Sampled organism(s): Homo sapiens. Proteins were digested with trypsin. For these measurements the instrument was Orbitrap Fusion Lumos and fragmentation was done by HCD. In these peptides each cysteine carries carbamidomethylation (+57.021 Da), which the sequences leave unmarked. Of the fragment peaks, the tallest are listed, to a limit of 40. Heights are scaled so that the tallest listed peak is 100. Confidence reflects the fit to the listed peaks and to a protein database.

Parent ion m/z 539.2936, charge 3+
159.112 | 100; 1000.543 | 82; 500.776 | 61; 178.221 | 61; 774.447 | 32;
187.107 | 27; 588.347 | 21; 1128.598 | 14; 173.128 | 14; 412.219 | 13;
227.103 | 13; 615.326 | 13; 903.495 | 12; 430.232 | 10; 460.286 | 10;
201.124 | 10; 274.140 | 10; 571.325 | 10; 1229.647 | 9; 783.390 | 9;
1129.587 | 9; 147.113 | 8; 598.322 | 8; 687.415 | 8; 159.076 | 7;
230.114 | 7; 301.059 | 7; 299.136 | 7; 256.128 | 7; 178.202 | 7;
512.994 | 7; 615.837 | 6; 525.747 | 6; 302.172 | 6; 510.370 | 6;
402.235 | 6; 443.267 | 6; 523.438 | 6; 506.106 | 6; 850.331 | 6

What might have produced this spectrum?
{"SVSLTGAPESVQK[+114.0429]AK": "high"}

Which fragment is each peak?
* 147.113 = y1
* 460.286 = y3
* 588.347 = y4
* 687.415 = y5
* 774.447 = y6
* 903.495 = y7
* 1000.543 = y8
* 500.776 = y8++
* 1128.598 = y10
* 1229.647 = y11
* 615.326 = y11++
* 187.107 = b2
* 274.140 = b3
* 201.124 = y2-NH3
* 443.267 = y3-NH3
* 571.325 = y4-NH3
* 256.128 = b3-H2O
* 598.322 = b7-H2O
* 159.112 = a2
* 159.076 = internal TG
* 227.103 = internal PE
* 230.114 = internal TGA
* 302.172 = internal SLT